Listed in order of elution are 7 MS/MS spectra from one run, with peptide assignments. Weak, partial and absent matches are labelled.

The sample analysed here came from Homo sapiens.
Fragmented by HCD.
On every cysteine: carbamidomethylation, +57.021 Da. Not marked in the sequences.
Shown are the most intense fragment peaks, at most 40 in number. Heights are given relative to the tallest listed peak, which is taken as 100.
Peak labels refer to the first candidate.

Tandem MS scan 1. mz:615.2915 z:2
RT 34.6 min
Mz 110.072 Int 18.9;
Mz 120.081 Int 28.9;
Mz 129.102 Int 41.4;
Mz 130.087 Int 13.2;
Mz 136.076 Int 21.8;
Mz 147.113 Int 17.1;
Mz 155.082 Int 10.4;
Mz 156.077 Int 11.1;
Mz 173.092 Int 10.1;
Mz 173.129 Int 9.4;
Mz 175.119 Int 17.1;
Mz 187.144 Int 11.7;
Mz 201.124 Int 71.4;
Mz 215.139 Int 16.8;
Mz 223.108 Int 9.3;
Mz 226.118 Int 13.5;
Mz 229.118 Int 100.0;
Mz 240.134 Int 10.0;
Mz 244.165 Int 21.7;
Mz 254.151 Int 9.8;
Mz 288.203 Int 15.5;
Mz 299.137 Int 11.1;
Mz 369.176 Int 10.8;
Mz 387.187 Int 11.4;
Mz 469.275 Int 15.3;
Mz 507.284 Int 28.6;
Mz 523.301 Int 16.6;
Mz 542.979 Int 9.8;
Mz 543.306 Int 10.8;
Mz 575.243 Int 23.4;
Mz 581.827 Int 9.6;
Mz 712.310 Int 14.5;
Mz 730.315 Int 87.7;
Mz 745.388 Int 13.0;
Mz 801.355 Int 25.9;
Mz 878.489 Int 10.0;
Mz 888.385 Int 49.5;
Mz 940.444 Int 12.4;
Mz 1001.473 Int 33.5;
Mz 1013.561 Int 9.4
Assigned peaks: y1 at 156.077, y6 at 730.315, y7 at 801.355, y8 at 888.385, y9 at 1001.473, b2 at 229.118, y6-H2O at 712.310, a2 at 201.124, int. PSN at 299.137, int. PSNFE at 575.243, immonium H at 110.072, immonium F at 120.081
Best hit: VEISAPSNFEH
Posterior probability: 99%
Other possibilities: n/a
PTMs: none
Species: Homo sapiens
Residues the ladder does not order: V1-E2, P6-E10

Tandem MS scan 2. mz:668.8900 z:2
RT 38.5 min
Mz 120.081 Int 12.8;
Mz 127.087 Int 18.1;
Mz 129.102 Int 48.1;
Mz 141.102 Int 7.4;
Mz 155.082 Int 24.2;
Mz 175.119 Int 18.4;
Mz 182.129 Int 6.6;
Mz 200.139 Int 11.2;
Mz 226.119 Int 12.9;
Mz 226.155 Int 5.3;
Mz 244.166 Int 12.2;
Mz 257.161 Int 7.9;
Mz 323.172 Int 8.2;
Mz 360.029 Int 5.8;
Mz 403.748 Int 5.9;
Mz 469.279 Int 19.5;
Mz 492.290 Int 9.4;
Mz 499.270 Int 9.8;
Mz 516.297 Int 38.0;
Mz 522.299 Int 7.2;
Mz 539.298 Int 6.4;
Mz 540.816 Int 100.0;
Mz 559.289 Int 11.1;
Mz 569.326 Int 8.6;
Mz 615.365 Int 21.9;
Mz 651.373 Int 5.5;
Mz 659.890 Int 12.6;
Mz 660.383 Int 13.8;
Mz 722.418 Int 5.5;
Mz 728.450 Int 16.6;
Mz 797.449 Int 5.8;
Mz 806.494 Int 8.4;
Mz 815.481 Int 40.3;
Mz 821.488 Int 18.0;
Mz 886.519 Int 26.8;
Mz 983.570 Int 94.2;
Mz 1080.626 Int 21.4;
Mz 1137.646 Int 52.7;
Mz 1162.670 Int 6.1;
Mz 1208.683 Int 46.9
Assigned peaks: y1 at 175.119, y4 at 516.297, y5 at 615.365, y6 at 728.450, y7 at 815.481, y8 at 886.519, y9 at 983.570, y9 2+ at 492.290, y10 at 1080.626, y10 2+ at 540.816, y11 at 1137.646, y11 2+ at 569.326, y12 at 1208.683, b2 at 200.139, b3 at 257.161, b6 at 522.299, b8 at 722.418, b9 at 821.488, b12 at 1162.670, y4-NH3 at 499.270, b2-H2O at 182.129, precursor-H2O 2+ at 659.890, precursor-NH3 2+ at 660.383, int. GP-CO at 127.087, int. GP at 155.082, int. AGP at 226.119, int. AGPP at 323.172
Best hit: KAGPPASIVPLMR
Posterior probability: 99%
Other possibilities: n/a
PTMs: none
Species: Homo sapiens
Residues the ladder does not order: P10-M12

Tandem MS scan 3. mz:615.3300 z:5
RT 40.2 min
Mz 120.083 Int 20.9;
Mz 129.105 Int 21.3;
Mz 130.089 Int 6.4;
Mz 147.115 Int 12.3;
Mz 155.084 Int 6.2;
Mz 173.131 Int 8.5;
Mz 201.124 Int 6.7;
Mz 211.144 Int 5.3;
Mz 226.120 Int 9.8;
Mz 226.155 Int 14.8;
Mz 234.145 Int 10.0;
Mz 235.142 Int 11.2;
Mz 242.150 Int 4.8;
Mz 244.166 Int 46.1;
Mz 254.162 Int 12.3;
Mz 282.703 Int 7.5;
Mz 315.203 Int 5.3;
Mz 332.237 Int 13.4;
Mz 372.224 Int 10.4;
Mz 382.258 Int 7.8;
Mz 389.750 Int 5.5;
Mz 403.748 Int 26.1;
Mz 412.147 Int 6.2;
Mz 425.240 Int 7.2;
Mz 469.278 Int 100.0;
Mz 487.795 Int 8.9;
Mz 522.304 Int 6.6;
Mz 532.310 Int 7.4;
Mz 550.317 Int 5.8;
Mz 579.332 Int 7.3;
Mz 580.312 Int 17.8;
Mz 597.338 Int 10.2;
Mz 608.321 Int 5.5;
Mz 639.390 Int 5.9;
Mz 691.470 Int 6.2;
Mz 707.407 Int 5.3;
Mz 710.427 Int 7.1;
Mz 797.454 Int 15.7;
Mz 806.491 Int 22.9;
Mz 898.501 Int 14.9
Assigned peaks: y1 at 147.115, y2 at 244.166, y3 at 315.203, y4 at 372.224, y5 at 469.278, y5 2+ at 235.142, y6 at 597.338, y7 at 710.427, y8 at 797.454, y9 at 898.501, y2-H2O at 226.155, y6-NH3 at 580.312, int. SI at 201.124, int. PL at 211.144, int. QP at 226.120, int. IQ at 242.150, int. RP at 254.162, int. RPK at 382.258, int. PLVD at 425.240
Best hit: (+42.01)-SLIEESARRPKPLVDPACITSIQPGAPK
Posterior probability: 90%
Other possibilities: n/a
PTMs: acetylation on the N-terminus
Species: Homo sapiens
Residues the ladder does not order: S1-I19

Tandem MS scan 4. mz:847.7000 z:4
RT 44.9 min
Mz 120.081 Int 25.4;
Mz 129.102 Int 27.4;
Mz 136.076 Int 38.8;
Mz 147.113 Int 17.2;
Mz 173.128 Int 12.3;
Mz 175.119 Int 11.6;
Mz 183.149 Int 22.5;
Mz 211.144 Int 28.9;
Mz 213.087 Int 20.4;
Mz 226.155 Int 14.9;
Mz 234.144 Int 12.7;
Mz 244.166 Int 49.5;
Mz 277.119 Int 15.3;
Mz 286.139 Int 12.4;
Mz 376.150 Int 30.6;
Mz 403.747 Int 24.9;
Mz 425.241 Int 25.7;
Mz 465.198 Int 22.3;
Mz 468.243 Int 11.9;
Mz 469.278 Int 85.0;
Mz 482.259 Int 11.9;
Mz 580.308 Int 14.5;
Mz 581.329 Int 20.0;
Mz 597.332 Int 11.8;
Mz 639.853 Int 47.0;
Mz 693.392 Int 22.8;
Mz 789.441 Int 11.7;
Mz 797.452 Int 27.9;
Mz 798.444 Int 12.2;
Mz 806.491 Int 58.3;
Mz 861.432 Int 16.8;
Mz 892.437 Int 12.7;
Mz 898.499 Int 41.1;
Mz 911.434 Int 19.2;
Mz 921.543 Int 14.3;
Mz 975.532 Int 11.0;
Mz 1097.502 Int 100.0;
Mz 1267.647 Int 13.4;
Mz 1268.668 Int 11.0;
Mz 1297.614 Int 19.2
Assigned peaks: y1 at 147.113, y2 at 244.166, y5 at 469.278, y6 at 597.332, y8 at 797.452, y9 at 898.499, y1-H2O at 129.102, y2-H2O at 226.155, y6-NH3 at 580.308, y7-NH3 at 693.392, b7-H2O at 911.434, int. PLVD at 425.241
Best hit: (+43.01)-WQSLIEESARRPKPLVDPACITSIQPGAPK
Posterior probability: 60%
Other possibilities: n/a

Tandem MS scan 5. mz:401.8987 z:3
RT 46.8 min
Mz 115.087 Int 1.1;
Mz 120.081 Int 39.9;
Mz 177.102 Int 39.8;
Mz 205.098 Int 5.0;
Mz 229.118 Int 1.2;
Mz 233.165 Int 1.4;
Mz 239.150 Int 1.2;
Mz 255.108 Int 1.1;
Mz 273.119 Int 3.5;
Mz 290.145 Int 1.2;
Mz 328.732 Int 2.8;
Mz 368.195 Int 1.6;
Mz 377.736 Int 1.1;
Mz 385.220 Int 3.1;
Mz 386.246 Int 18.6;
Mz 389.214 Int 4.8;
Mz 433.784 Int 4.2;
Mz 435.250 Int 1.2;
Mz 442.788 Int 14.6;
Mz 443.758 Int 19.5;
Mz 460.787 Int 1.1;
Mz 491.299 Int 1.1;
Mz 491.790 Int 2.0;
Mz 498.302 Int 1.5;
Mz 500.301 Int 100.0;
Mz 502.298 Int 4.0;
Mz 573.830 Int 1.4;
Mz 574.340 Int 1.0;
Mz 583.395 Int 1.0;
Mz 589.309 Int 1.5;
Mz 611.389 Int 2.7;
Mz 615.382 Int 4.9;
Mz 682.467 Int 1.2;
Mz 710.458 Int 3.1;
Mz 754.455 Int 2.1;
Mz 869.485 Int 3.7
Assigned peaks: y2 at 290.145, y3 at 389.214, y4 at 502.298, y5 at 615.382, y6 2+ at 386.246, y7 2+ at 443.758, y8 2+ at 500.301, y9 2+ at 573.830, b2 at 205.098, b5 at 589.309, y2-NH3 at 273.119, y6-NH3 at 754.455, y6-NH3 2+ at 377.736, y7-NH3 at 869.485, y7-NH3 2+ at 435.250, y8-H2O 2+ at 491.299, y8-NH3 2+ at 491.790, a2 at 177.102, int. LD at 229.118, int. LDR at 385.220, int. LDRL at 498.302, immonium F at 120.081
Best hit: GFLDRLLVRD
Posterior probability: 99%
Other possibilities: n/a
PTMs: none
Species: Homo sapiens
Residues the ladder does not order: R9-D10

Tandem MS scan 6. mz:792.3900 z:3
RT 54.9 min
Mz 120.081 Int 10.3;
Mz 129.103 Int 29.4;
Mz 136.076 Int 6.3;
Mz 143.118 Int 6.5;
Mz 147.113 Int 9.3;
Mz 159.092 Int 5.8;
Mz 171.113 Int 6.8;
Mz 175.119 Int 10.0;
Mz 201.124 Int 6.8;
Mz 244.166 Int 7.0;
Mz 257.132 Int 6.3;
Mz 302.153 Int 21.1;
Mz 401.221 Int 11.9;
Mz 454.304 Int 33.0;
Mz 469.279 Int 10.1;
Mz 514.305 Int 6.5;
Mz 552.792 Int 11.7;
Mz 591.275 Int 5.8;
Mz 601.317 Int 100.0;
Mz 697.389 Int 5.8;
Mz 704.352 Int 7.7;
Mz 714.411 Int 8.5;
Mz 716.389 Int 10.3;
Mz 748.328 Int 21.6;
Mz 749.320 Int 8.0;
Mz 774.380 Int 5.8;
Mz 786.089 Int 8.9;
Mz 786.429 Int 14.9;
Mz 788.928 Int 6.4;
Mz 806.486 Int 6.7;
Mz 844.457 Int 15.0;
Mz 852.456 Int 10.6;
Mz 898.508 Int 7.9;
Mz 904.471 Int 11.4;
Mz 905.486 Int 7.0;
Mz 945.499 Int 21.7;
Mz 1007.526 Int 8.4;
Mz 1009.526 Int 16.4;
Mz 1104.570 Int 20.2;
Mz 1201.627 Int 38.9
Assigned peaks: y1 at 147.113, y4 at 454.304, y6 at 697.389, y7 at 844.457, y8 at 1007.526, y9 at 1104.570, y9 2+ at 552.792, y10 at 1201.627, y10 2+ at 601.317, b2 at 171.113, b3 at 302.153, b4 at 401.221, b5 at 514.305, y1-H2O at 129.103, a2 at 143.118, int. PPYFNE at 748.328, immonium F at 120.081, immonium Y at 136.076
Best hit: GIMVIEMVDGEPPYFNEPPLK
Posterior probability: 99%
Other possibilities: n/a
PTMs: none
Species: Homo sapiens
Residues the ladder does not order: G1-I2, E6-E11, N16-E17, P18-L20

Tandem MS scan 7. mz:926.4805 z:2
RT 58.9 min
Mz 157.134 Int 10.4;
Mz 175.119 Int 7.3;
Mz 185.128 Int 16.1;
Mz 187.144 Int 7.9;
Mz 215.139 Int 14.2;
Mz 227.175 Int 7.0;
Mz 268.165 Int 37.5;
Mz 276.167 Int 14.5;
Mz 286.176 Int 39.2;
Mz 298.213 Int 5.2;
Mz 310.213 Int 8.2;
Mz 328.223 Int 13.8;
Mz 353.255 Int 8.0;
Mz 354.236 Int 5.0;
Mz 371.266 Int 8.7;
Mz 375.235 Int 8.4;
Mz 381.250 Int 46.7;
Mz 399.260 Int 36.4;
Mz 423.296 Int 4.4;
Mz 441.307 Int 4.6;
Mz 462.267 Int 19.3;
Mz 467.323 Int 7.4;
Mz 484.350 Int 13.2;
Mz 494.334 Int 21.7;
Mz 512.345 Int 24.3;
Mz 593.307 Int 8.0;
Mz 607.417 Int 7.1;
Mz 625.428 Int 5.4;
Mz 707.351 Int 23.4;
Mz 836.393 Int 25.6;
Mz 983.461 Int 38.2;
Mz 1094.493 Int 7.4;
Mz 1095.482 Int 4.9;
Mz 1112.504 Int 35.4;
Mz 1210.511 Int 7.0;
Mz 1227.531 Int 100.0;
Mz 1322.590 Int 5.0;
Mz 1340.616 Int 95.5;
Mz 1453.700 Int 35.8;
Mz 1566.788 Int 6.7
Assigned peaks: y1 at 175.119, y2 at 276.167, y3 at 375.235, y4 at 462.267, y5 at 593.307, y6 at 707.351, y7 at 836.393, y8 at 983.461, y9 at 1112.504, y10 at 1227.531, y11 at 1340.616, y12 at 1453.700, y13 at 1566.788, b2 at 185.128, b3 at 286.176, b4 at 399.260, b5 at 512.345, b6 at 625.428, y9-H2O at 1094.493, y9-NH3 at 1095.482, y10-NH3 at 1210.511, b3-H2O at 268.165, b4-H2O at 381.250, b5-H2O at 494.334, b6-H2O at 607.417, a2 at 157.134, a4 at 371.266, a5 at 484.350, int. LT-CO at 187.144, int. LT at 215.139, int. LL at 227.175, int. LTL-H2O at 310.213, int. LTL at 328.223, int. LTLL at 441.307
Best hit: ALTLLLDEFENMSVTR
Posterior probability: 99%
Other possibilities: n/a
PTMs: none
Species: Homo sapiens
Residues the ladder does not order: A1-L2